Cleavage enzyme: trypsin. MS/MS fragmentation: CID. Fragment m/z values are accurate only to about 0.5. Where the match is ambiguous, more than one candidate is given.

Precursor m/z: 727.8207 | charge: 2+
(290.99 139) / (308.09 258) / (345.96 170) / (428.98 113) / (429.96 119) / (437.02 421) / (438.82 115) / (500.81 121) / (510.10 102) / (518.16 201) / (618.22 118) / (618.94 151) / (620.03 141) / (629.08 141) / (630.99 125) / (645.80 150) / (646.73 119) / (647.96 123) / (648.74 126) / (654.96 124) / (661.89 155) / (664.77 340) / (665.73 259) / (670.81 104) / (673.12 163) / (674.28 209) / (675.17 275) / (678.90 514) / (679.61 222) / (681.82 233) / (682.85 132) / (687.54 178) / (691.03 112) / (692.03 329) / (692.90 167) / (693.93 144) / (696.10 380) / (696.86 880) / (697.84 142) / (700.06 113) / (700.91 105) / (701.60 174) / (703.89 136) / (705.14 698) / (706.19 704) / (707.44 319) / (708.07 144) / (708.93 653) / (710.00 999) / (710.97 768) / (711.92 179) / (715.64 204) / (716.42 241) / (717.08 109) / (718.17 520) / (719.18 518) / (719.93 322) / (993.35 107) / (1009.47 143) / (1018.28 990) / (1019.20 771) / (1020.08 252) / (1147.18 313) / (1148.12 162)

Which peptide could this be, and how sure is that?
FC(+57.02)EPNTSTNQTR
Match probability: 0.99

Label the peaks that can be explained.
1018.28 -> y9; 1019.20 -> y9 M+1; 706.19 -> y6; 437.02 -> b3; 1147.18 -> y10; 308.09 -> b2; 518.16 -> y4; 1148.12 -> y10 M+1; 618.94 -> y5; 630.99 -> b5-NH3; 647.96 -> b5

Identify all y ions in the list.
y4, y5, y6, y9 and y10.

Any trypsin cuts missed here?
Count: 0.

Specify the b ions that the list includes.
b2, b3 and b5.

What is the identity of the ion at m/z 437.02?
At m/z 437.02 the ion is b3, which denotes the first 3 residues (FCE), charge 1+.